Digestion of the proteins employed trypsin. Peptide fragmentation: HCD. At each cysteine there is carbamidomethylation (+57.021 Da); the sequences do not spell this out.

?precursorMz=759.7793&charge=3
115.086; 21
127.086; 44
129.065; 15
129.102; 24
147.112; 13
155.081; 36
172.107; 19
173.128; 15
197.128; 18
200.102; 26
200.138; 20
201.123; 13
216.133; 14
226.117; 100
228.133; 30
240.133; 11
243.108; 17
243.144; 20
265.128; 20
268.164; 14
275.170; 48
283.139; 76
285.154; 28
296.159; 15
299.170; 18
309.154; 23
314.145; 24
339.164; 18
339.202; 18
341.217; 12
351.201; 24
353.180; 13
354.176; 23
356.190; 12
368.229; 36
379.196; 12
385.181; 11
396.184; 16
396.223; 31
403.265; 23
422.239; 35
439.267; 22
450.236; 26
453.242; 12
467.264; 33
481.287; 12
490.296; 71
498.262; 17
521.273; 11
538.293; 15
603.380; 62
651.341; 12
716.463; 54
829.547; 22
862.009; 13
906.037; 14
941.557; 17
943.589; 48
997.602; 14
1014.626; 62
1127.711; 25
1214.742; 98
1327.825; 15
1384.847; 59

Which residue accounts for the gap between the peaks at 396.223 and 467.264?
The residue matching the gap of 71.041 is alanine (A), residue mass 71.037.

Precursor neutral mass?
2276.316 Da, calculated as (m/z − 1.00728) × 3.

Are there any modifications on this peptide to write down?
No.

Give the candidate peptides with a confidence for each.
1. GPQLAAQNLGISLANLLLSKGAK, very strong

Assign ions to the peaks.
| m/z | ion |
|---|---|
| 127.086 | a2 |
| 129.065 | internal-GA |
| 129.102 | y1-H2O |
| 147.112 | y1 |
| 155.081 | b2 |
| 172.107 | internal-AQ-CO |
| 200.102 | internal-AQ |
| 200.138 | y2-H2O |
| 201.123 | y2-NH3 |
| 216.133 | internal-SK |
| 226.117 | internal-PQ |
| 228.133 | internal-NL |
| 243.108 | internal-QN |
| 265.128 | b3-H2O |
| 275.170 | y3 |
| 283.139 | b3 |
| 285.154 | internal-NLG |
| 299.170 | internal-LAN |
| 314.145 | internal-AQN |
| 339.202 | internal-PQL |
| 341.217 | internal-NLL |
| 356.190 | internal-QNL |
| 368.229 | a4 |
| 379.196 | b4-NH3 |
| 385.181 | internal-AAQN |
| 396.223 | b4 |
| 403.265 | y4 |
| 439.267 | a5 |
| 450.236 | b5-NH3 |
| 467.264 | b5 |
| 490.296 | y5 |
| 521.273 | b6-NH3 |
| 538.293 | b6 |
| 603.380 | y6 |
| 716.463 | y7 |
| 829.547 | y8 |
| 862.009 | y17-NH3 2+ |
| 906.037 | y18 2+ |
| 941.557 | y19 2+ |
| 943.589 | y9 |
| 997.602 | y10-NH3 |
| 1014.626 | y10 |
| 1127.711 | y11 |
| 1214.742 | y12 |
| 1327.825 | y13 |
| 1384.847 | y14 |

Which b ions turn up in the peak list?
b2, b3, b4, b5 and b6.

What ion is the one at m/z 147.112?
The peak at m/z 147.112 is the ion y1, which here means the last residue (K), charge 1+.

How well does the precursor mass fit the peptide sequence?
The m/z should be 759.7811 in theory, so the error is -2.4 ppm.

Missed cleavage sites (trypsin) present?
Count: 1. Location: after K20.